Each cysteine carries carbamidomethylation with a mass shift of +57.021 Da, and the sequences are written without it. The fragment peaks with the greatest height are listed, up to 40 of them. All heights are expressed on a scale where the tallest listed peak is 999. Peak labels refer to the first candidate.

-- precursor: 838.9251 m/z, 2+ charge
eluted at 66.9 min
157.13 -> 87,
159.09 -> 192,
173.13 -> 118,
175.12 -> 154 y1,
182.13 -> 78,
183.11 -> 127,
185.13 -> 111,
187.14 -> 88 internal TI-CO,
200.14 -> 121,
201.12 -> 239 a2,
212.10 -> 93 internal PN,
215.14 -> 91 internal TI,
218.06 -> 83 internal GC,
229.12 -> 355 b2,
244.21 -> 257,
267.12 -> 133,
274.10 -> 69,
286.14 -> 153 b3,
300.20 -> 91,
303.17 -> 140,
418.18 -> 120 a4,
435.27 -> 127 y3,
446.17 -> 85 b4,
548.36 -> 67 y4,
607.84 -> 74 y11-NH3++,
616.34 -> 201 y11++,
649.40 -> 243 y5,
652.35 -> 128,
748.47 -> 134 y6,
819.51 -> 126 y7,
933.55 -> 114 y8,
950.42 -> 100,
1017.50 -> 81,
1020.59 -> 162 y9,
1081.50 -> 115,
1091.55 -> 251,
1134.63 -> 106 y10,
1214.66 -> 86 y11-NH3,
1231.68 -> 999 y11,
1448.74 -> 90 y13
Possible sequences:
1. VEGCPNSNAVTIFIR - high, 99%
Chemical formula: C72H117N21O23S; Matched intensity: 64%; Protein: T-complex protein 1 subunit epsilon (EHI_155450, C4LW96); Protein positions: 369-383; Observed mass: 1675.836 Da; Order not fixed by the main ion series: V1-E2, F13-I14

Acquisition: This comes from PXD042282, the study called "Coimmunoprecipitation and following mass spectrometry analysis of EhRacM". The biological material was derived from Entamoeba histolytica HM-1:IMSS. Conditions of this sample: strain: HM-1:IMSS; material: trophozoites; genotype: HA-EhRacM overexpression; treatment: DSP crosslinking; medium: BIS medium; extract: anti-HA co-immunoprecipitation eluate. Protease: trypsin. Instrument used: Orbitrap Fusion Lumos.